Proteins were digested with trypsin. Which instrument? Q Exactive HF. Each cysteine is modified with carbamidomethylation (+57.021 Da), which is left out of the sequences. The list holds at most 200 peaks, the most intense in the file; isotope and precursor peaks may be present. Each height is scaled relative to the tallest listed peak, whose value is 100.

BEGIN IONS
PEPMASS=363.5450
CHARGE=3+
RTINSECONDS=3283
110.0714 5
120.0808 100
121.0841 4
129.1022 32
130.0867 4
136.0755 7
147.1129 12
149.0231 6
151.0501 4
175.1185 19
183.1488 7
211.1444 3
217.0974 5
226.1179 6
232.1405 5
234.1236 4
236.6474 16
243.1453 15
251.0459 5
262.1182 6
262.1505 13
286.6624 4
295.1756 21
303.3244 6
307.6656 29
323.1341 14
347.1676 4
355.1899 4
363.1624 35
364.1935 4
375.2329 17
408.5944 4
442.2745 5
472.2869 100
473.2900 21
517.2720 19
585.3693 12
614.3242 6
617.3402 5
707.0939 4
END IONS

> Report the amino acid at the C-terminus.
The residue is arginine (R).

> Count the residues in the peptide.
9 residues.

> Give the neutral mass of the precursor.
The calculation (m/z − 1.00728) × 3 returns 1087.613 Da.

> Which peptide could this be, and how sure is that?
FNNKIPLSR
ID confidence: 99%
Also possible: n/a

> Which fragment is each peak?
120.0808  Imm-F
121.0841  Imm-F iso1
175.1185  y1
183.1488  internal IP-28
211.1444  internal IP
234.1236  a2
236.6474  y4^2
243.1453  internal NK
262.1182  b2
262.1505  y2
375.2329  y3
472.2869  y4
473.2900  y4 iso1
585.3693  y5
617.3402  b5

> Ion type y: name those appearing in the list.
y1, y2, y3, y4 and y5.

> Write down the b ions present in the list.
b2 and b5.

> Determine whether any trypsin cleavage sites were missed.
1, after K4.

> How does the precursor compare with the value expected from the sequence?
Compared with the calculated m/z (363.5452), the error amounts to -0.6 ppm.